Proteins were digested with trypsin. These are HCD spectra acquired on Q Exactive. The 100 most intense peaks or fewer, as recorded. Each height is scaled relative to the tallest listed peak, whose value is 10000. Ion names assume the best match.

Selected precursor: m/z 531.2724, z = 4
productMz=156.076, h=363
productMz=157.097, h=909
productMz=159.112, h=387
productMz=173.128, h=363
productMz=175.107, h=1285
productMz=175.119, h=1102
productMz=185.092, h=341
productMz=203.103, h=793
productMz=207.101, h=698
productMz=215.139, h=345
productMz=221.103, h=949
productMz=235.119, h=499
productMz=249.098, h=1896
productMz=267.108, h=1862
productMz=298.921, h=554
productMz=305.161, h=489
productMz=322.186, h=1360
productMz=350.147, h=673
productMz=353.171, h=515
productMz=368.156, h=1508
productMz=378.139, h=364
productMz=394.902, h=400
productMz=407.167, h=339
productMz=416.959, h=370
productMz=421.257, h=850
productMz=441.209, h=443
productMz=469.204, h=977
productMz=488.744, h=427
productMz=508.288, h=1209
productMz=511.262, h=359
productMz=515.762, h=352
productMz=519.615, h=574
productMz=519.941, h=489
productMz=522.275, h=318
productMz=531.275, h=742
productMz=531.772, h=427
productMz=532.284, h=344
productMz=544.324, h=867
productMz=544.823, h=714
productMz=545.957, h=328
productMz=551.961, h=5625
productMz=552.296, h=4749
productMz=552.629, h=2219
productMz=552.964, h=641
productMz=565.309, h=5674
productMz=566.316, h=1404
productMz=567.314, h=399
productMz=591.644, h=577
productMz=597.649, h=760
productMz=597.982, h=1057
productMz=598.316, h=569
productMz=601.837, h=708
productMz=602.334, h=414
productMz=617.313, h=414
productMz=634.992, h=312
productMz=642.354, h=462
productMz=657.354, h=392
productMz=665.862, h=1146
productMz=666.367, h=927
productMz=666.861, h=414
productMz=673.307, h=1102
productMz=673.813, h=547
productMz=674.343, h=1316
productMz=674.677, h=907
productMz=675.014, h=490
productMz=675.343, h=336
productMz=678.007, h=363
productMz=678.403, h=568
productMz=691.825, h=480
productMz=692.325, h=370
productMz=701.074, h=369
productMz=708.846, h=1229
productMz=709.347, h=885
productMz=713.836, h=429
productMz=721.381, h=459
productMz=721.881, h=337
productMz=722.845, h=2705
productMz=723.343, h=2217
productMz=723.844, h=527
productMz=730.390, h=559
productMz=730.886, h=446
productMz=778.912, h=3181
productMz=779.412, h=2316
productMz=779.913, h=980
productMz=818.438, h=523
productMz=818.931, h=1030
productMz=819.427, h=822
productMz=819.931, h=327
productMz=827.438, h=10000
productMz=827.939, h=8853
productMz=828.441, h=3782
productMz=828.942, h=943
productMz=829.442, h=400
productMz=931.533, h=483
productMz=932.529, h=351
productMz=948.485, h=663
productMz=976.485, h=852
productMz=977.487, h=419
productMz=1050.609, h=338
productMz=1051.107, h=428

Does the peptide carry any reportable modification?
No, nothing to report.

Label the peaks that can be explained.
175.119 = y1 +R, 322.186 = y2 +F, 421.257 = y3 +V, 508.288 = y4 +S, 565.309 = y5 +G, 678.403 = y6 +I, 931.533 = y9 +PGV, 544.324 = y10^2+ +R, 601.837 = y11^2+ +D, 665.862 = y12^2+ +Q, 730.390 = y13^2+ +E, 778.912 = y14^2+ +P, 519.615 = y14^3+, 827.438 = y15^2+ +P, 551.961 = y15^3+, 597.649 = y16^3+ +H, 674.343 = y18^3+ +TE, 203.103 = b2 +TT, 469.204 = b4 +EH, 673.307 = b12^2+, 722.845 = b13^2+ +V, 305.161 = y2-17, 657.354 = y12-17^2+, 721.381 = y13-18^2+, 818.438 = y15-18^2+, 818.931 = y15-17^2+, 185.092 = b2-18, 713.836 = b13-18^2+, 175.107 = a2, 441.209 = a4, 531.275 = parent^4+, 157.097 = GV internal, 235.119 = HP internal, 249.098 = EH-18 internal, 267.108 = EH internal, 350.147 = TEH-18 internal, 368.156 = TEH internal, 723.343 = PPEQDR internal, 544.823 = y10^2+ isotope, 552.296 = y15^3+ isotope, 552.629 = y15^3+ 2nd isotope, 552.964 = y15^3+ 3rd isotope, 566.316 = y5 isotope, 567.314 = y5 2nd isotope, 597.982 = y16^3+ isotope, 598.316 = y16^3+ 2nd isotope, 602.334 = y11^2+ isotope, 666.367 = y12^2+ isotope, 673.813 = b12^2+ isotope, 674.677 = y18^3+ isotope, 675.014 = y18^3+ 2nd isotope, 675.343 = y18^3+ 3rd isotope, 721.881 = y13-18^2+ isotope, 730.886 = y13^2+ isotope, 779.412 = y14^2+ isotope, 779.913 = y14^2+ 2nd isotope, 819.427 = y15-17^2+ isotope, 819.931 = y15-17^2+ 2nd isotope, 827.939 = y15^2+ isotope, 828.441 = y15^2+ 2nd isotope, 828.942 = y15^2+ 3rd isotope, 932.529 = y9 isotope

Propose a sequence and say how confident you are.
TTEHPPEQDRPGVIGSVFR
P(correct): 99%
Lower-ranked matches: nothing close

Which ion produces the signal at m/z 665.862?
The signal at m/z 665.862 is annotated y12^2+: the last 12 residues (QDRPGVIGSVFR), charge 2+.

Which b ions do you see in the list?
b2, b4, b12 and b13.

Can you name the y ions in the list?
y1, y2, y3, y4, y5, y6, y9, y10, y11, y12, y13, y14, y15, y16 and y18.

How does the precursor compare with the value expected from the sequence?
Expected m/z 531.2724; deviation +0.1 ppm.